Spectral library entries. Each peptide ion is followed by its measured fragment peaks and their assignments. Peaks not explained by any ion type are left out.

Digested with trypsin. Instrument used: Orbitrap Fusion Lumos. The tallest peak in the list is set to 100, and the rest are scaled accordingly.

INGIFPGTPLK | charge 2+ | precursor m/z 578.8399
- 120.081, 20 (immonium F)
- 129.102, 5 (y(1)-H2O)
- 130.086, 2 (y(1)-NH3)
- 144.077, 1 (internal NG-CO)
- 147.113, 8 (y(1))
- 155.081, 1 (internal PG)
- 172.071, 10 (internal NG)
- 183.149, 3 (internal PL-CO)
- 200.139, 5 (a(2))
- 211.108, 9 (b(2)-NH3)
- 211.143, 4 (internal PL)
- 217.134, 1 (internal FP-CO)
- 228.134, 24 (b(2))
- 238.118, 2 (internal PGT-H2O)
- 245.129, 1 (internal FP)
- 256.129, 5 (internal PGT)
- 257.160, 2 (a(3))
- 260.196, 4 (y(2))
- 267.144, 8 (b(3)-H2O)
- 268.126, 3 (b(3)-NH3)
- 285.155, 57 (b(3))
- 318.180, 1 (internal GIF)
- 339.239, 3 (y(3)-H2O)
- 357.249, 48 (y(3))
- 370.245, 6 (a(4))
- 380.225, 6 (y(7)²⁺)
- 398.238, 2 (b(4))
- 403.198, 3 (internal FPGT)
- 432.222, 6 (internal NGIF)
- 440.284, 2 (y(4)-H2O)
- 458.296, 6 (y(4))
- 466.267, 5 (internal PGTPL)
- 497.308, 2 (y(5)-H2O)
- 513.296, 1 (y(10)-H2O²⁺)
- 515.319, 7 (y(5))
- 545.309, 1 (b(5))
- 594.358, 11 (y(6)-H2O)
- 612.370, 100 (y(6))
- 741.427, 13 (y(7)-H2O)
- 759.439, 88 (y(7))
- 872.523, 8 (y(8))
- 911.530, 2 (y(9)-H2O)
- 929.543, 42 (y(9))
- 1026.559, 4 (y(10)-NH3)
- 1043.585, 21 (y(10))
Confidence: secure, 99%

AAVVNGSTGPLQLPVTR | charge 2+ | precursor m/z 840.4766
- 101.070, 5 (immonium Q)
- 115.086, 5 (a(2))
- 143.081, 14 (b(2))
- 171.112, 5 (internal AV)
- 171.149, 7 (internal VV-CO)
- 175.119, 13 (y(1))
- 197.128, 28 (internal PV)
- 199.144, 5 (internal VV)
- 214.118, 5 (internal VN)
- 214.155, 4 (a(3))
- 242.149, 74 (b(3))
- 276.167, 10 (y(2))
- 313.221, 9 (a(4))
- 341.219, 11 (b(4))
- 438.233, 5 (b(5)-NH3)
- 455.265, 8 (b(5))
- 472.287, 98 (y(4))
- 495.254, 5 (b(6)-NH3)
- 568.347, 3 (y(5)-NH3)
- 585.371, 43 (y(5))
- 696.405, 3 (y(6)-NH3)
- 713.431, 19 (y(6))
- 923.566, 71 (y(8))
- 980.588, 99 (y(9))
- 1081.635, 68 (y(10))
- 1168.668, 35 (y(11))
- 1207.676, 5 (y(12)-H2O)
- 1225.687, 80 (y(12))
- 1321.722, 4 (y(13)-H2O)
- 1322.706, 18 (y(13)-NH3)
- 1339.729, 100 (y(13))
- 1421.777, 6 (y(14)-NH3)
- 1438.797, 13 (y(14))
Confidence: secure, 99%

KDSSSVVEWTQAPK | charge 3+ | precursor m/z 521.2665
- 101.071, 4 (immonium Q)
- 102.055, 15 (immonium E)
- 129.102, 11 (y(1)-H2O)
- 130.086, 4 (y(1)-NH3)
- 147.113, 9 (y(1))
- 159.091, 41 (immonium W)
- 201.122, 7 (internal VE-CO)
- 212.103, 2 (internal TQ-H2O)
- 226.117, 2 (b(2)-H2O)
- 226.154, 7 (y(2)-H2O)
- 229.118, 9 (internal VE)
- 230.113, 7 (internal TQ)
- 244.130, 9 (b(2))
- 244.165, 43 (y(2))
- 298.119, 7 (internal EW-H2O)
- 301.151, 5 (internal TQA)
- 315.201, 26 (y(3))
- 316.128, 2 (internal EW)
- 331.160, 4 (b(3))
- 400.180, 5 (b(4)-H2O)
- 416.193, 6 (internal WTQ)
- 425.251, 4 (y(4)-H2O)
- 426.234, 10 (y(4)-NH3)
- 443.262, 13 (y(4))
- 487.218, 19 (b(5)-H2O)
- 505.225, 19 (b(5))
- 544.307, 51 (y(5))
- 576.300, 14 (a(6))
- 586.281, 29 (b(6)-H2O)
- 604.292, 100 (b(6))
- 675.366, 4 (a(7))
- 685.352, 8 (b(7)-H2O)
- 703.361, 36 (b(7))
- 712.376, 6 (y(6)-H2O)
- 713.360, 13 (y(6)-NH3)
- 730.386, 72 (y(6))
- 814.393, 3 (b(8)-H2O)
- 832.403, 23 (b(8))
- 841.419, 20 (y(7)-H2O)
- 859.428, 58 (y(7))
- 958.495, 13 (y(8))
Confidence: secure, 99%

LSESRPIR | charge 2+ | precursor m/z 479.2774
- 173.128, 2 (a(2))
- 175.119, 6 (y(1))
- 201.123, 2 (b(2))
- 385.255, 4 (y(3))
- 573.297, 2 (b(5))
- 611.361, 4 (y(5)-NH3)
- 628.388, 12 (y(5))
- 740.404, 4 (y(6)-NH3)
- 755.440, 4 (a(7))
- 783.433, 4 (b(7))
- 827.436, 10 (y(7)-NH3)
- 844.463, 4 (y(7))
- 957.546, 100 (precursor)
Confidence: secure, 99%

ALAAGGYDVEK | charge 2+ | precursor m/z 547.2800
- 115.086, 9 (internal AA-CO)
- 129.066, 1 (internal AG)
- 129.102, 3 (y(1)-H2O)
- 130.086, 1 (y(1)-NH3)
- 136.076, 3 (immonium Y)
- 143.081, 8 (internal AA)
- 147.113, 5 (y(1))
- 157.133, 100 (a(2))
- 185.128, 71 (b(2))
- 200.103, 2 (internal AAG)
- 229.116, 1 (internal VE)
- 256.165, 37 (b(3))
- 257.125, 1 (internal AAGG)
- 258.145, 7 (y(2)-H2O)
- 276.155, 10 (y(2))
- 278.113, 2 (internal GGY)
- 279.097, 2 (internal YD)
- 299.207, 2 (a(4))
- 327.202, 2 (b(4))
- 336.119, 4 (internal GYD)
- 344.148, 1 (internal DVE)
- 349.150, 1 (internal AGGY)
- 375.223, 14 (y(3))
- 393.140, 13 (internal GGYD)
- 419.698, 1 (y(8)²⁺)
- 435.184, 2 (internal GYDV)
- 490.252, 12 (y(4))
- 653.312, 6 (y(5))
- 710.334, 14 (y(6))
- 749.350, 1 (y(7)-H2O)
- 767.356, 80 (y(7))
- 820.379, 1 (y(8)-H2O)
- 838.393, 61 (y(8))
- 891.418, 3 (y(9)-H2O)
- 909.429, 90 (y(9))
Confidence: secure, 99%

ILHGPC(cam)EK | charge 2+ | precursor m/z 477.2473
- 102.054, 2 (immonium E)
- 110.071, 45 (immonium H)
- 129.101, 10 (y(1)-H2O)
- 130.086, 5 (y(1)-NH3)
- 133.042, 2 (immonium C(cam))
- 147.112, 8 (y(1))
- 199.180, 15 (a(2))
- 364.234, 7 (b(3))
- 420.701, 9 (y(7)²⁺)
- 533.238, 12 (y(4))
- 590.259, 49 (y(5))
- 727.318, 100 (y(6))
- 840.404, 4 (y(7))
Confidence: secure, 99%